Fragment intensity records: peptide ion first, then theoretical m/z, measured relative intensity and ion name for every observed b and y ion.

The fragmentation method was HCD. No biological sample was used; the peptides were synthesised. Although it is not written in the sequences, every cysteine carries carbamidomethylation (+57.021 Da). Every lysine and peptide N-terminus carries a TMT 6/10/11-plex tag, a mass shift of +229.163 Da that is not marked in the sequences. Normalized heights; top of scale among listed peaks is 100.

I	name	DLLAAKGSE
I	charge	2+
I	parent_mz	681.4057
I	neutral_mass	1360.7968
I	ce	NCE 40
idx	mz	relative abundance	ion
1	1017.614	10	y_8
2	904.530	13	y_7
3	791.446	31	y_6
4	720.409	27	y_5
5	713.440	29	b_5
6	649.372	23	y_4
7	642.402	53	b_4
8	607.879	5	b_8^2+
9	571.365	61	b_3
10	564.363	6	b_7^2+
11	535.852	13	b_6^2+
12	458.281	66	b_2
13	345.197	100	b_1

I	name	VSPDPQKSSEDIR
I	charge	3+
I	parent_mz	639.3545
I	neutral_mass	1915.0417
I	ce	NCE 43
idx	mz	relative abundance	ion
1	814.930	2	b_11^2+
2	706.337	2	y_6
3	644.857	10	y_9^2+
4	628.350	23	b_4
5	416.271	15	b_2
6	403.230	2	y_3
7	329.239	19	b_1
8	288.203	100	y_2
9	175.119	28	y_1

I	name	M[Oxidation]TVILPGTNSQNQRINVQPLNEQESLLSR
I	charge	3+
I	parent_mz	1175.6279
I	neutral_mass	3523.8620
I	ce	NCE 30
idx	mz	relative abundance	ion
1	1575.824	33	b_26^2+
2	1574.839	17	y_28^2+
3	1524.315	33	y_27^2+
4	1475.766	33	b_24^2+
5	1474.781	33	y_26^2+
6	1418.239	33	y_25^2+
7	1361.697	100	y_24^2+
8	1285.675	33	y_11
9	1120.605	17	b_18^2+
10	832.452	17	y_7
11	803.490	67	b_5
12	690.406	33	b_4
13	577.322	33	b_3
14	575.351	33	y_5
15	377.206	17	b_1

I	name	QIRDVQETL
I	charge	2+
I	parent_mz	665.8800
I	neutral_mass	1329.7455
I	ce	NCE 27
idx	mz	relative abundance	ion
1	1098.610	6	b_7
2	973.531	4	y_8
3	969.568	5	b_6
4	841.509	3	b_5
5	742.441	17	b_4
6	627.414	3	b_3
7	600.333	100	b_8^2+
8	589.319	10	y_5
9	549.809	83	b_7^2+
10	490.251	3	y_4
11	485.288	16	b_6^2+
12	471.313	4	b_2
13	421.258	7	b_5^2+
14	371.724	55	b_4^2+
15	362.192	7	y_3
16	358.229	12	b_1
17	233.150	25	y_2
18	132.102	6	y_1

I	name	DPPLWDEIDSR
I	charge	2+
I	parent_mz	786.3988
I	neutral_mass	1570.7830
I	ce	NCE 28
idx	mz	relative abundance	ion
1	1310.647	12	b_9
2	1227.600	27	y_10
3	1195.620	1	b_8
4	1130.548	1	y_9
5	1082.536	3	b_7
6	953.493	7	b_6
7	920.411	1	y_7
8	838.466	3	b_5
9	734.332	1	y_6
10	652.387	5	b_4
11	619.305	15	y_5
12	614.304	20	y_10^2+
13	565.777	2	y_9^2+
14	490.262	5	y_4
15	442.250	3	b_2
16	377.178	1	y_3
17	345.197	100	b_1
18	262.151	88	y_2
19	175.119	4	y_1

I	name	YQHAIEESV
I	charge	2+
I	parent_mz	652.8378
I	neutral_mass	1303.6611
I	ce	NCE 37
idx	mz	relative abundance	ion
1	1100.557	1	b_7
2	971.515	3	b_6
3	842.472	8	b_5
4	729.388	28	b_4
5	658.351	23	b_3
6	594.298	2	b_8^2+
7	550.782	9	b_7^2+
8	521.292	38	b_2
9	486.261	24	b_6^2+
10	421.740	19	b_5^2+
11	393.234	6	b_1
12	365.198	100	b_4^2+
13	334.161	1	y_3
14	205.118	10	y_2
15	118.086	4	y_1

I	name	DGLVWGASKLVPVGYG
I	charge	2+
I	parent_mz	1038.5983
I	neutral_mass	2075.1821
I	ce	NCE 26
idx	mz	relative abundance	ion
1	1732.000	1	y_15
2	1584.951	15	b_11
3	1561.894	1	y_13
4	1485.883	2	b_10
5	1462.826	4	y_12
6	1276.746	5	y_11
7	1148.688	2	y_9
8	1001.082	19	b_15^2+
9	928.509	3	b_7
10	919.551	10	b_14^2+
11	891.040	26	b_13^2+
12	857.472	2	b_6
13	841.506	2	b_12^2+
14	800.450	7	b_5
15	792.979	100	b_11^2+
16	743.445	12	b_10^2+
17	686.903	3	b_9^2+
18	614.371	10	b_4
19	591.314	3	y_6
20	515.303	5	b_3
21	492.245	32	y_5
22	345.197	5	b_1
23	296.124	1	y_3

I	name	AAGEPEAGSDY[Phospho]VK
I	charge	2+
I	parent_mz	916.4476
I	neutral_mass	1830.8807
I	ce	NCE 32
idx	mz	relative abundance	ion
1	1531.688	6	y_12
2	1460.651	6	y_11
3	1456.620	5	b_12
4	1357.551	3	b_11
5	1274.587	39	y_9
6	1114.521	15	b_10
7	1048.491	14	y_7
8	999.494	3	b_9
9	977.454	15	y_6
10	920.433	7	y_5
11	912.462	6	b_8
12	855.441	16	b_7
13	833.401	4	y_4
14	784.404	18	b_6
15	766.348	1	y_12^2+
16	718.374	24	y_3
17	655.361	3	b_5
18	637.797	7	y_9^2+
19	558.308	100	b_4
20	475.344	8	y_2
21	429.266	14	b_3
22	376.276	41	y_1
23	372.244	24	b_2
24	301.207	26	b_1

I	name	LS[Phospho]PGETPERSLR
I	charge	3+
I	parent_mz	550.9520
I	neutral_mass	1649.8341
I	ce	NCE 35
idx	mz	relative abundance	ion
1	793.369	6	b_5
2	757.432	2	y_6
3	664.327	4	b_4
4	571.302	100	y_10^2+
5	531.336	2	y_4
6	510.253	8	b_2
7	494.265	4	y_8^2+
8	429.743	55	y_7^2+
9	379.219	11	y_6^2+
10	375.235	4	y_3
11	343.254	9	b_1
12	288.203	1	y_2
13	266.172	8	y_4^2+
14	175.119	23	y_1

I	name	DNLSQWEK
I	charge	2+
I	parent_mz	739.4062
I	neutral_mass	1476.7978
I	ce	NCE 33
idx	mz	relative abundance	ion
1	1133.615	71	y_7
2	1102.537	55	b_7
3	1019.572	34	y_6
4	973.494	39	b_6
5	906.488	85	y_5
6	819.456	35	y_4
7	787.415	69	b_5
8	691.398	71	y_3
9	659.356	48	b_4
10	572.324	56	b_3
11	505.318	59	y_2
12	459.240	50	b_2
13	376.276	95	y_1
14	345.197	100	b_1

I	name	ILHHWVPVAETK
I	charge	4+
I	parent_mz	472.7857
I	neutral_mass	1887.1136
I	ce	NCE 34
idx	mz	relative abundance	ion
1	1015.604	5	b_6
2	916.535	3	b_5
3	730.456	8	b_4
4	677.403	8	y_4
5	641.885	3	b_9^2+
6	606.366	24	y_3
7	593.397	18	b_3
8	556.832	10	b_7^2+
9	508.306	100	b_6^2+
10	477.323	41	y_2
11	458.771	48	b_5^2+
12	456.338	5	b_2
13	428.259	1	b_9^3+
14	376.276	38	y_1
15	365.732	32	b_4^2+
16	343.254	2	b_1
17	239.165	5	y_2^2+

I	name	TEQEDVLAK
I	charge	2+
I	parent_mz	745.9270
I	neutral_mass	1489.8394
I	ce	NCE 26
idx	mz	relative abundance	ion
1	1160.636	21	y_8
2	1115.578	28	b_8
3	1044.541	33	b_7
4	1031.593	25	y_7
5	931.457	34	b_6
6	903.535	17	y_6
7	832.389	100	b_5
8	774.492	27	y_5
9	717.362	28	b_4
10	659.465	83	y_4
11	588.319	19	b_3
12	560.397	36	y_3
13	460.260	45	b_2
14	447.313	49	y_2
15	376.276	55	y_1
16	331.218	27	b_1

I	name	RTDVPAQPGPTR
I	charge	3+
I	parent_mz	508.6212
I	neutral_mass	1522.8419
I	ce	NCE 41
idx	mz	relative abundance	ion
1	997.563	2	b_7
2	922.510	6	y_9
3	869.504	6	b_6
4	823.442	10	y_8
5	798.467	1	b_5
6	726.389	5	y_7
7	701.414	5	b_4
8	655.352	3	y_6
9	602.346	17	b_3
10	576.322	2	b_9^2+
11	527.294	44	y_5
12	499.285	9	b_7^2+
13	435.256	9	b_6^2+
14	430.241	13	y_4
15	399.737	13	b_5^2+
16	386.271	1	b_1
17	373.219	4	y_3
18	351.211	7	b_4^2+
19	301.677	100	b_3^2+
20	264.150	5	y_5^2+
21	244.163	2	b_2^2+
22	193.639	2	b_1^2+
23	175.119	9	y_1

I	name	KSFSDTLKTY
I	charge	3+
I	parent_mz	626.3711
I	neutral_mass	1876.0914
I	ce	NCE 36
idx	mz	relative abundance	ion
1	1290.678	12	y_9
2	1237.719	9	b_7
3	1203.646	4	y_8
4	1124.635	11	b_6
5	1056.578	14	y_7
6	1023.588	18	b_5
7	969.545	9	y_6
8	854.518	40	y_5
9	797.992	3	b_8^2+
10	753.471	14	y_4
11	674.460	4	b_2
12	640.387	27	y_3
13	619.363	19	b_7^2+
14	587.428	5	b_1
15	562.821	32	b_6^2+
16	512.297	100	b_5^2+
17	454.784	6	b_4^2+
18	411.268	10	b_3^2+
19	337.734	9	b_2^2+
20	294.218	8	b_1^2+
21	283.129	3	y_2
22	182.081	3	y_1